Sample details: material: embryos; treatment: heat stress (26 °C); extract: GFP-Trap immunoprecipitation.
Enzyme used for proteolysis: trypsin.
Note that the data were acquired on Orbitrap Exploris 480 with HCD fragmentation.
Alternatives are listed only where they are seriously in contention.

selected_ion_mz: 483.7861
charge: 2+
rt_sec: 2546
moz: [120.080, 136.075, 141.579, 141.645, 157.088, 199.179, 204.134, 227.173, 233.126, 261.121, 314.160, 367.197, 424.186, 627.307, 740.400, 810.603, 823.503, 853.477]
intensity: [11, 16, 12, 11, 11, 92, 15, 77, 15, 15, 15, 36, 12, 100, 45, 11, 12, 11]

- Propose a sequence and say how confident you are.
  - ILLPYYGK, secure, 99%

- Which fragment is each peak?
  [(136.08, "Y immonium"), (199.18, "a2"), (204.13, "y2"), (227.17, "b2"), (233.13, "PY-CO internal"), (261.12, "PY internal"), (314.16, "y5++"), (367.20, "y3"), (424.19, "PYY internal"), (627.31, "y5"), (740.40, "y6"), (853.48, "y7")]

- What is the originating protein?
  Maestro heat-like repeat-containing protein family member 1 homolog (hpo-27, K8ERU3), residues 1034 to 1041.